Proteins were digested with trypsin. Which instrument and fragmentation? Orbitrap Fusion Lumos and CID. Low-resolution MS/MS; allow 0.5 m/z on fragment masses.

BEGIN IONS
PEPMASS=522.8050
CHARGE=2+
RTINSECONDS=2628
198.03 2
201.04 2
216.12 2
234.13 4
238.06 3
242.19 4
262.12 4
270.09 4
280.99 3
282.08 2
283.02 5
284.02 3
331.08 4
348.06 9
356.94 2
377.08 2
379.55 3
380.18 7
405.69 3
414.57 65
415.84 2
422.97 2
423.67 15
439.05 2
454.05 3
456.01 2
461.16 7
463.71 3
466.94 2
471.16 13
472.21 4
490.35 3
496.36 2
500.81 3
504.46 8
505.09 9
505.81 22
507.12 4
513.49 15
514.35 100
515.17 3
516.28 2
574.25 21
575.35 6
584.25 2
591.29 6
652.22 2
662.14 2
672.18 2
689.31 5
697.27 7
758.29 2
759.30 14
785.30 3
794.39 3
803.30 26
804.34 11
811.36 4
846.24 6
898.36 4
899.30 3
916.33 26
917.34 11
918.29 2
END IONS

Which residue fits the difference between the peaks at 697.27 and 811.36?
Difference 114.09, in line with asparagine (N) (residue mass 114.04).

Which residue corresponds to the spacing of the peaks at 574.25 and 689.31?
A gap of 115.06 fits aspartate (D), residue mass 115.03.

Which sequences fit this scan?
KLNDLLNSK
Certainty: 99%

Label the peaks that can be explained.
y2 234.13, b2 242.19, y3-17 331.08, y3 348.06, b4-17 454.05, y4 461.16, b4 471.16, b4 iso1 472.21, prec-18^2 513.49, y5 574.25, y5 iso1 575.35, b5 584.25, y6 689.31, b6 697.27, y7-18 785.30, b7-17 794.39, y7 803.30, y7 iso1 804.34, b7 811.36, y8 916.33, y8 iso1 917.34

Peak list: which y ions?
y2, y3, y4, y5, y6, y7 and y8.

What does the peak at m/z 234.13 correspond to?
Ion: y2. m/z: 234.13. Corresponds to the last 2 residues (SK), charge 1+.

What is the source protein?
Uncharacterized protein (PIBRA_LOCUS3410, A0A9P0T8N8, Pieris brassicae), residues 141 to 149; the same sequence is also encoded elsewhere (other genes: 2).

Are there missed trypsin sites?
The peptide has 1, after K1.